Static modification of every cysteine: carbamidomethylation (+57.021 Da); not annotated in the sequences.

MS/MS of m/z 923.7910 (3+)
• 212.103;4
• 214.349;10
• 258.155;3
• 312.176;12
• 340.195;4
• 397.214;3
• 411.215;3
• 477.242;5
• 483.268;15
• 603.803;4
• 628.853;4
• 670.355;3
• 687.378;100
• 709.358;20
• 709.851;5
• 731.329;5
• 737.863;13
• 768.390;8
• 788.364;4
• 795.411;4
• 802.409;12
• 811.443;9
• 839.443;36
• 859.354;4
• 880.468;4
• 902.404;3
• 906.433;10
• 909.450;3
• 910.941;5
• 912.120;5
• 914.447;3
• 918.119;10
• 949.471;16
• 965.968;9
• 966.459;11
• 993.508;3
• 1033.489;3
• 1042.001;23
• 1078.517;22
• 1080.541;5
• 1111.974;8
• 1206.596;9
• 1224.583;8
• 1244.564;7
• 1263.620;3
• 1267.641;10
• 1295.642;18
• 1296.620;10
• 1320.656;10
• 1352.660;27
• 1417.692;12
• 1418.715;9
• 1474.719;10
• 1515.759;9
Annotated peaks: 477.242 = y4+, 687.378 = y6+, 802.409 = y7+, 949.471 = y8+, 1078.517 = y9+, 1206.596 = y10+, 603.803 = y10++, 1263.620 = y11+, 1320.656 = y12+, 1417.692 = y13+, 709.358 = y13++, 1474.719 = y14+, 737.863 = y14++, 965.968 = y20++, 258.155 = b2+, 483.268 = b4+, 768.390 = b7+, 839.443 = b8+, 993.508 = b10+, 1080.541 = b11+, 1224.583 = b13+, 1295.642 = b14+, 1352.660 = b15+, 910.941 = b20++, 1042.001 = b22++, 670.355 = y6-NH3+, 411.215 = b8-H2O++, 1033.489 = b22-NH3++, 811.443 = a8+, 1267.641 = a14+, 918.119 = prec-NH3+++, 212.103 = GPG internal, 340.195 = PGGK internal
Best hit: RTPQPSTAPGSGSAGPGGKEFDPLSSQR - 0.99
Elemental formula: C116H185N37O42 | Calculated mass: 2768.3478 Da | Precursor error: +1.2 ppm | Explained intensity: 77% | Bonds covered: 17 of 27 | Measured neutral mass: 2768.351 Da | Residues whose order the peaks leave open: R1-T2, P3-Q4, P5-T7, P9-G10, G12-S13, P23-L24, S25-R28

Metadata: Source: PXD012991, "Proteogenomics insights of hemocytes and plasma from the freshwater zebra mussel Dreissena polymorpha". Derived from Dreissena polymorpha. Digested with trypsin. MS used: Q Exactive.